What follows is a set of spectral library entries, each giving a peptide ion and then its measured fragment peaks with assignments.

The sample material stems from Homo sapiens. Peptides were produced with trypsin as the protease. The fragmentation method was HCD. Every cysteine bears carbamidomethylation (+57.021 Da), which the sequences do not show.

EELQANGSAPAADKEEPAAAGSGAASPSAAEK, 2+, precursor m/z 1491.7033
242.150  5% = internal-LQ
259.092  9% = b2
347.192  14% = y3
418.229  10% = y4
456.206  5% = internal-PSAAE
500.231  9% = b4
571.272  11% = b5
602.314  100% = y6
685.312  5% = b6
689.347  34% = y7
741.338  11%
742.339  14% = b7
760.390  17% = y8
831.412  7% = y9
865.358  7%
882.399  20% = b9-H2O
883.383  17% = b9-NH3
888.436  14% = y10
900.402  15% = b9
975.462  10% = y11
1032.493  31% = y12
1033.511  15%
1041.999  8% = y23++
1078.012  8%
1103.533  26% = y13
1150.042  12%
1174.574  18% = y14
1206.551  9% = y27++
1207.056  17% = y27++ isotope
1242.074  12% = y28++
1254.549  7% = b13
1306.603  8%
1342.659  63% = y16
1362.642  13% = y30++
1363.163  15%
1428.135  8%
1471.683  17% = y17
1474.192  14%
1481.692  5%
1482.681  85% = p-H2O++
1494.057  6%
1511.667  12% = b15
1512.700  5%
1600.755  7% = y18
1601.732  9%
1623.678  8%
1640.733  31% = b16
1642.730  8%
1728.833  20% = y19
1808.790  9%
1809.818  5%
1844.853  9%
1879.847  8% = b19
1914.852  8%
1950.899  9% = b20
2083.015  37% = y23
2083.990  42%
2155.021  10%
2293.996  5%
2295.003  9%
2381.026  11%
2382.064  12%
2824.305  9%
2825.355  5%
Match probability: 99%

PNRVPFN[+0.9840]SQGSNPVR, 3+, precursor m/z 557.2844
129.102  14%
167.081  24%
175.119  18% = y1
185.092  9%
216.098  7% = internal-SQ
217.133  11% = internal-PF-CO
234.139  9% = b4++
244.092  14%
245.127  5% = internal-PF
268.667  7%
282.666  11% = b5++
342.202  23%
354.212  6% = y3-NH3
356.198  11% = b6++
357.121  11%
360.155  7% = internal-PFN[+0.9840]
368.203  21% = b3
370.194  13% = y7-H2O++
371.239  32% = y3
405.202  5% = b7-NH3++
413.713  38% = b7++
439.225  10%
439.281  7%
456.738  7%
457.229  12% = b8++
467.271  34% = b4
485.282  16% = y4
486.166  8%
512.254  6% = b9-H2O++
521.262  6% = b9++
531.605  5%
532.795  63%
537.282  8%
551.284  7% = p-H2O+++
551.614  9% = p-NH3+++
572.314  19% = y5
590.308  22%
602.289  11% = y11++
611.983  6%
612.316  9%
629.335  100% = y6
640.833  12%
650.321  6%
656.000  7%
683.395  12% = a6
684.342  16%
711.392  26% = b6
729.367  13%
732.852  5%
740.363  14% = y7-NH3
741.369  36%
757.393  37% = y7
778.388  8% = y14-NH3++
786.898  17% = y14++
805.416  9%
821.453  9%
825.429  6%
826.420  21% = b7
827.409  13%
844.423  47% = y8
895.433  6% = b8-H2O
913.452  16% = b8
942.424  6% = y9-NH3
959.453  19% = y9
Match probability: 99%